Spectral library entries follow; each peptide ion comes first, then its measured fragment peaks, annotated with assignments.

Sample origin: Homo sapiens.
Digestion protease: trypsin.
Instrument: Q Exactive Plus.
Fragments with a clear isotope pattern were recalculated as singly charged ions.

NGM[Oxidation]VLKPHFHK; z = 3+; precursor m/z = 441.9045
102.055 4
110.072 14 Imm-H
129.102 52 y(1)-H2O
130.086 9 y(1)-NH3
136.076 17
144.077 7 a(2)
147.113 16 y(1)
158.811 7
159.076 6
172.072 10 b(2)
175.119 9
195.087 6
200.139 18
210.088 8
233.059 11
248.160 3
253.092 5
302.080 8 b(3)-NH3
319.106 4 b(3)
321.618 3
333.178 6 y(5)++
359.168 4
376.193 19
388.216 5
397.226 9 y(6)++
406.533 5
414.568 5
424.887 6
433.708 6
447.231 33 b(8)++
464.187 8
494.297 8
500.228 6
540.759 7
562.258 100
576.820 7 y(9)++
593.230 37
635.223 5
636.287 8
640.352 18
647.339 8
664.269 65
665.252 10
665.362 18
666.351 9
763.333 3
906.532 9 y(7)
1005.598 23 y(8)
1070.617 4
1098.517 28
1145.655 5 y(10)-CH4SO
1155.642 17
1159.537 6
1183.636 8
1207.634 24
1209.655 30 y(10)
1219.644 63
1225.658 48
1242.676 41
1259.695 8
1270.660 17
1288.658 21
1306.675 15
1323.698 68 parent
Probability: 99%

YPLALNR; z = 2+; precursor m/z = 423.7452
120.081 2
136.076 29 Imm-Y
147.044 2
157.133 1
175.119 3 y(1)
183.149 13 internal PL-CO
211.144 8 internal PL
223.107 4
233.128 11 a(2)
261.123 9 b(2)
282.181 3 internal PLA
289.161 2 y(2)
374.207 2 b(3)
391.251 1
402.246 8 y(3)
473.283 40 y(4)
586.367 49 y(5)
594.343 3
595.346 5
683.419 100 y(6)
829.455 3
846.481 11 parent
Probability: 99%